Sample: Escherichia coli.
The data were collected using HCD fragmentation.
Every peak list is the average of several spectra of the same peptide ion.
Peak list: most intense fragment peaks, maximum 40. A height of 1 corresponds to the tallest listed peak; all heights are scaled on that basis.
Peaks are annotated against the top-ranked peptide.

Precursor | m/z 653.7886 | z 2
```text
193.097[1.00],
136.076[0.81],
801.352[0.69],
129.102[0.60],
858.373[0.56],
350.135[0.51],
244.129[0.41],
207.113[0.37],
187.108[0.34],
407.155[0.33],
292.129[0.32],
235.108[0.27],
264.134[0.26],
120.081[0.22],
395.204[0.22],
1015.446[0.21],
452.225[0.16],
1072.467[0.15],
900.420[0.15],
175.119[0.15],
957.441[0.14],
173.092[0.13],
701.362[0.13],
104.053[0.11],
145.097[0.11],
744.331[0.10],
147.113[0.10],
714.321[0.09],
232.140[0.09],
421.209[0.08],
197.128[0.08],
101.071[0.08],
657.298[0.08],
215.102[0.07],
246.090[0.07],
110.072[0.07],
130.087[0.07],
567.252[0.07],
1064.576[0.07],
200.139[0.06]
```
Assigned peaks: 175.119 = y1 +R, 232.140 = y2 +G, 395.204 = y3 +Y, 567.252 = y4 +D(cam), 714.321 = y5 +F, 801.352 = y6 +S, 858.373 = y7 +G, 957.441 = y8 +V, 1072.467 = y9 +D, 235.108 = b2 +YA, 350.135 = b3 +D, 207.113 = a2, 187.108 = int. DV-28, 215.102 = int. DV, 244.129 = int. VGS, 292.129 = int. GSF, 407.155 = int. SFD(cam), 120.081 = F immonium, 136.076 = Y immonium
Proposed sequence: YADVGSFD(cam)YGR (highly likely)
Mods: carbamidomethylation on D8; Chemical formula: C58H79N15O20; Calculated mass: 1305.5626 Da; Taxon: Escherichia coli